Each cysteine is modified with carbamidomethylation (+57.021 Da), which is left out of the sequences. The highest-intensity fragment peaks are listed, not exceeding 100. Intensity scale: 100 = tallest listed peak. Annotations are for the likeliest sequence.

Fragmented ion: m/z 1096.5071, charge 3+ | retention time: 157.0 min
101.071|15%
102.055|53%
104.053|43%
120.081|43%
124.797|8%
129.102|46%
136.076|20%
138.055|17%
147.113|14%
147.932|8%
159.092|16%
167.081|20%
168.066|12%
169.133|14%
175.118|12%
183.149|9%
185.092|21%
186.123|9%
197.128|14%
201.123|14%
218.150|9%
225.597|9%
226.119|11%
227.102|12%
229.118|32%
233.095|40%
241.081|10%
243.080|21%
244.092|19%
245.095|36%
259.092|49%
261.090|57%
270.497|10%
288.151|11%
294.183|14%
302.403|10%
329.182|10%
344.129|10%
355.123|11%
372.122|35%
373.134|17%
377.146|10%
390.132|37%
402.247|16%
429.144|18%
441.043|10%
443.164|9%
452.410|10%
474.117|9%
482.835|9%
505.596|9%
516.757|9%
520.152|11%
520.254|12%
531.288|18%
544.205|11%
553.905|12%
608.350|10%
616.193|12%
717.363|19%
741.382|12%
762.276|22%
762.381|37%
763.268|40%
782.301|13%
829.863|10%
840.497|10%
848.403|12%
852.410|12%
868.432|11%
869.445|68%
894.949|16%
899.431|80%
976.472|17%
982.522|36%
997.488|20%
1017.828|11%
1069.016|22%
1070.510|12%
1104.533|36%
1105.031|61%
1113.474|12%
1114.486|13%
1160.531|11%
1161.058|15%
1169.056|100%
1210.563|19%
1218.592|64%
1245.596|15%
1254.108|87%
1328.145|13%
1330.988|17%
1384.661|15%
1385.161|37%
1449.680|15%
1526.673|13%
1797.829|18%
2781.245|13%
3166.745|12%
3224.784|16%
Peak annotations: 147.113 y1+, 520.254 y4+, 762.381 y6+, 894.949 y15++, 976.472 y16++, 1069.016 y18++, 1104.533 y19++, 1169.056 y20++, 1218.592 y21++, 1254.108 y22++, 1384.661 y24++, 261.090 b2+, 390.132 b3+, 129.102 y1-H2O+, 1160.531 y20-NH3++, 1245.596 y22-NH3++, 243.080 b2-H2O+, 372.122 b3-H2O+, 616.193 b5-NH3+, 762.276 b6-H2O+, 102.055 a1+, 233.095 a2+, 201.123 internal VE-CO, 229.118 internal VE, 241.081 internal EE-H2O, 244.092 internal EN, 259.092 internal EE, 355.123 internal EEN-H2O, 373.134 internal EEN, 101.071 Imm-Q, 104.053 Imm-M, 120.081 Imm-F, 136.076 Imm-Y, 1105.031 y19++ isotope, 1385.161 y24++ isotope
Possible peptides: {"EMEENFAVEAANYQDTIGRLQDEIQNMK with an M+1 precursor": "high"}
Modified residues: none | Molecular formula: C138H216N38O51S2 | Theoretical neutral mass: 3285.4918 Da | Protein: Vimentin (VIM, P08670) | Protein's organism: Homo sapiens | Stretches of unproven order: E1-M2, N5-F6, A11-N12, Q14-D22, E23-I24, Q25-M27

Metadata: Taxon: Homo sapiens. The sample: method: strong cation exchange fractionation; extract: strong cation exchange peptide fraction; fraction: SCX fraction 4. Proteolysis: trypsin. Precursor fragmentation: HCD.